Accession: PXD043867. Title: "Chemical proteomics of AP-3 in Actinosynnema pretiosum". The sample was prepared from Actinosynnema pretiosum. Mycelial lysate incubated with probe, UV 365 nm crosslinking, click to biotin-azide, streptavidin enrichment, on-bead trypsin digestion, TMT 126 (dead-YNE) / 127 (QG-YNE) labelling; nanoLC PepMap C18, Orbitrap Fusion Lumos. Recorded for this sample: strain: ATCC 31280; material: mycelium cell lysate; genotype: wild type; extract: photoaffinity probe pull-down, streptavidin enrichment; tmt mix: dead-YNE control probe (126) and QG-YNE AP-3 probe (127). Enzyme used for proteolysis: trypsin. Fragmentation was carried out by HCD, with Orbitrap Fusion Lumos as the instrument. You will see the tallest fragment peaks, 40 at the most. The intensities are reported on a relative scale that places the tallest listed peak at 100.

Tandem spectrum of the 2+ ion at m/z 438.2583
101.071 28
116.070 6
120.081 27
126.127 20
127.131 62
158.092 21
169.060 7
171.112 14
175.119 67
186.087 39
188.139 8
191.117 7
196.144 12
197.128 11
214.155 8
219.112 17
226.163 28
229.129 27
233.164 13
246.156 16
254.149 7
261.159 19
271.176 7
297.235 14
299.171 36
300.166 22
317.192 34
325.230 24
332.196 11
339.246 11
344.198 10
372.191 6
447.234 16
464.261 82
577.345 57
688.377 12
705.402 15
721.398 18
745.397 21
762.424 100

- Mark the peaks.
  175.119 = y1; 246.156 = y2; 317.192 = y3; 464.261 = y4; 577.345 = y5; 705.402 = y6; 762.424 = y7; 171.112 = b2; 299.171 = b3; 158.092 = y1-17; 229.129 = y2-17; 300.166 = y3-17; 447.234 = y4-17; 688.377 = y6-17; 745.397 = y7-17; 271.176 = a3; 186.087 = int(GQ); 191.117 = int(FA-28); 219.112 = int(FA); 233.164 = int(LF-28); 261.159 = int(LF); 332.196 = int(LFA); 101.071 = immonium Q; 120.081 = immonium F

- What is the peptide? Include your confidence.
    IGQLFAAR (secure)

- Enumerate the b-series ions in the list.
  b2 and b3.